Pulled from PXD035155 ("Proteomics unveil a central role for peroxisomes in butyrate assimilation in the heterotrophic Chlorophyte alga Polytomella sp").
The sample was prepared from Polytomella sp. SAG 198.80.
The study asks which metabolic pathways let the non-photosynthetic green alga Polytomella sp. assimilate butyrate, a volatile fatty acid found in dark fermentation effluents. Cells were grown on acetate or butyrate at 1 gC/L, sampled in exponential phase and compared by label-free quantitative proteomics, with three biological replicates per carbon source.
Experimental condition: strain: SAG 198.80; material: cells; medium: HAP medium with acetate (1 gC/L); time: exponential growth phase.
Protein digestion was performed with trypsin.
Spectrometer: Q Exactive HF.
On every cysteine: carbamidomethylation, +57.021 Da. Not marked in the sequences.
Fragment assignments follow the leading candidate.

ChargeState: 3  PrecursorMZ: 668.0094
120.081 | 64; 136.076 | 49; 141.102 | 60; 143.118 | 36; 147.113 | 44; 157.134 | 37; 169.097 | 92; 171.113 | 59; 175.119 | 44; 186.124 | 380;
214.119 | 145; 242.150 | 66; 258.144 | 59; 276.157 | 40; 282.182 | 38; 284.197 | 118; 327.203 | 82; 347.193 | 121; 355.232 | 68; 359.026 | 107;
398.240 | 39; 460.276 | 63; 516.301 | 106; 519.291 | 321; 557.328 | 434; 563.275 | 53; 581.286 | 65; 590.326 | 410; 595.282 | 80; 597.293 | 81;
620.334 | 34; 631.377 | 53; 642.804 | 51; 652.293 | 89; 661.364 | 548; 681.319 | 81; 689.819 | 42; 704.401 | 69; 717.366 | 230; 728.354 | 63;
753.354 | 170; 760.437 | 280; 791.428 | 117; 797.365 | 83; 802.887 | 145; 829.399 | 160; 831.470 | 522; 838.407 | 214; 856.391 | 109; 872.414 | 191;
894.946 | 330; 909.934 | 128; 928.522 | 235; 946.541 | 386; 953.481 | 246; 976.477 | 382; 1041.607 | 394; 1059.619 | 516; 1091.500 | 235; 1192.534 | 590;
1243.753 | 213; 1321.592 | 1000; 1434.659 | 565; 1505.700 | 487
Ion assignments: imm. F 120.08 | imm. Y 136.08 | internal-AV-CO 143.12 | y1+ 147.11 | internal-AV 171.11 | a2+ 186.12 | b2+ 214.12 | internal-AVA 242.15 | y2-H2O+ 258.14 | y2+ 276.16 | internal-PLA 282.18 | internal-VLA 284.20 | b3+ 327.20 | y3+ 347.19 | internal-LAVA 355.23 | b4+ 398.24 | y4+ 460.28 | y5+ 557.33 | y11-H2O++ 652.29 | y6+ 704.40 | y13++ 753.35 | y7+ 791.43 | y14++ 802.89 | y15-H2O++ 829.40 | y15++ 838.41 | y16++ 894.95 | y9+ 1091.50 | y10+ 1192.53 | y11+ 1321.59 | y12+ 1434.66 | y13+ 1505.70
Proposed peptide: NVLAVAIETDYSFPLAEK with a sodium ion in place of a proton (+21.982 Da) (unlocalised)
Confidence in the match: 90%
Could also be: none
Observed mass: 2001.006 Da